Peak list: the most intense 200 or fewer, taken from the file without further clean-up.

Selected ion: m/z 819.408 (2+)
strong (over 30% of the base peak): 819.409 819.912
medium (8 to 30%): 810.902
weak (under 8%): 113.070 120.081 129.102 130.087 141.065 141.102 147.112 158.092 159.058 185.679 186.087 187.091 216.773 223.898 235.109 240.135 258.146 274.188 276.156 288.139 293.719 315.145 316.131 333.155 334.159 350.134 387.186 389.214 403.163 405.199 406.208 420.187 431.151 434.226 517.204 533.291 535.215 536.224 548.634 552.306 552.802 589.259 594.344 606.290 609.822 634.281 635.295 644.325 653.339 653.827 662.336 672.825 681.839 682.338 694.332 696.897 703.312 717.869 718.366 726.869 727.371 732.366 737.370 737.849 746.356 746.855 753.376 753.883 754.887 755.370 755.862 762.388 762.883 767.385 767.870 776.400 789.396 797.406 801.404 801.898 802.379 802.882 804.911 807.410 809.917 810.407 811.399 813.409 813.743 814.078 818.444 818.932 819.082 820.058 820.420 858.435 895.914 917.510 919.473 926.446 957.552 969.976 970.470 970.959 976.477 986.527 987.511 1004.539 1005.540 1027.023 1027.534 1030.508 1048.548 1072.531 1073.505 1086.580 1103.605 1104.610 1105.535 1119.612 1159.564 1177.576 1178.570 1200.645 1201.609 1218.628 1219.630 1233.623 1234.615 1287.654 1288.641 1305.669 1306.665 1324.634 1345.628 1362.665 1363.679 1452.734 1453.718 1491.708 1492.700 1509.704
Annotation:
mz,ion
147.112,y1 +K
276.156,y2 +E
405.199,y3 +E
533.291,y4 +K
662.336,y5 +E
917.510,y7 +VR
1004.539,y8 +S
1103.605,y9 +V
552.306,y9^2
1218.628,y10 +D
609.822,y10^2
1305.669,y11 +S
653.339,y11^2
1452.734,y12 +F
726.869,y12^2
762.388,y13^2 +A
186.087,b2 +NA
333.155,b3 +F
420.187,b4 +S
535.215,b5 +D
634.281,b6 +V
976.477,b9 +SVR
1105.535,b10 +E
1233.623,b11 +K
1362.665,b12 +E
681.839,b12^2
1491.708,b13 +E
746.356,b13^2
129.102,y1-H2O
130.087,y1-NH3
258.146,y2-H2O
387.186,y3-H2O
644.325,y5-H2O
801.404,y6-NH3
986.527,y8-H2O
987.511,y8-NH3
1086.580,y9-NH3
1201.609,y10-NH3
1287.654,y11-H2O
1288.641,y11-NH3
717.869,y12-H2O^2
753.376,y13-H2O^2
315.145,b3-H2O
316.131,b3-NH3
403.163,b4-NH3
517.204,b5-H2O
703.312,b7-H2O
802.379,b8-H2O
1345.628,b12-NH3
672.825,b12-H2O^2
737.849,b13-NH3^2
158.092,a2
606.290,a6
810.407,p-H2O^2
810.902,p-NH3^2
819.409,p^2
235.109,FS internal
350.134,FSD internal
120.081,imm(F)
187.091,b2 iso1
334.159,b3 iso1
552.802,y9^2 iso1
682.338,b12^2 iso1
718.366,y12-H2O^2 iso1
727.371,y12^2 iso1
746.855,b13^2 iso1
753.883,y13-H2O^2 iso1
762.883,y13^2 iso1
811.399,p-NH3^2 iso1
819.912,p^2 iso1
820.420,p^2 iso2
1005.540,y8 iso1
1104.610,y9 iso1
1219.630,y10 iso1
1306.665,y11 iso1
1363.679,b12 iso1
1492.700,b13 iso1
Best match: NAFSDVSVREKEEK (99%)
Theoretical neutral mass: 1636.8057 Da
Explained intensity: 87%
Bonds covered: 12 of 13
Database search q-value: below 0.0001
From protein: Metal dependent phosphohydrolase (Amuc_0264, B2UMF8)
Order taken from the database: V8-R9

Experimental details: Origin (species): Akkermansia muciniphila ATCC BAA-835. Sample conditions: strain: MucT (ATCC BAA-835); material: cells; medium: basal medium; treatment: vehicle control; time: 12 h. Protein digestion was performed with trypsin. Run on Orbitrap Exploris 480, fragmented with HCD.